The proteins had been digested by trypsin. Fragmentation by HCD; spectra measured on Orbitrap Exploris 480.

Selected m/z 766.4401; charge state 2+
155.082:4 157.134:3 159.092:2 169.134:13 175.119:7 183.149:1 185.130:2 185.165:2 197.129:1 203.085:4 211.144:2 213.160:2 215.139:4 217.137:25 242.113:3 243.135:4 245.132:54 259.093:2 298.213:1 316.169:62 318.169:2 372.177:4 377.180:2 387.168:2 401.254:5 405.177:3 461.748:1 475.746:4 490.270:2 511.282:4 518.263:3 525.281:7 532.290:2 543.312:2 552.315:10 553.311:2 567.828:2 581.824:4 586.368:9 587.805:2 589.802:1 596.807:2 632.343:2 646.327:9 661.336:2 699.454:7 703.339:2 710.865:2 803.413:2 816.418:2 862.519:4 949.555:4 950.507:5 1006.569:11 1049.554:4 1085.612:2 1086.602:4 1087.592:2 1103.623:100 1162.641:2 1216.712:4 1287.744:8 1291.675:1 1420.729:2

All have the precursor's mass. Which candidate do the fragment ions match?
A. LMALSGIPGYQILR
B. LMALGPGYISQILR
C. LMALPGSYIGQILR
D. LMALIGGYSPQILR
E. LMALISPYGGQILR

Candidate C, LMALPGSYIGQILR. Matched b and y fragment ions: 7 for A, 9 for B, 12 for C, 7 for D and 8 for E.

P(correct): 99%
Fragment matches: y10+ at 1103.623, b3+ at 316.169, b2+ at 245.132, a2+ at 217.137, y9+ at 1006.569, y10++ at 552.315, y5+ at 586.368, y12+ at 1287.744, y6+ at 699.454, y1+ at 175.119, y10-NH3+ at 1086.602, y8+ at 949.555, y7+ at 862.519, y11+ at 1216.712, int(PG) at 155.082, int(MA) at 203.085, int(PGSY) at 405.177, int(PGS) at 242.113, int(AL-CO) at 157.134, int(PGSYI) at 518.263, y10-H2O+ at 1085.612, y10-H2O++ at 543.312, int(AL) at 185.130, int(LP) at 211.144, int(LP-CO) at 183.149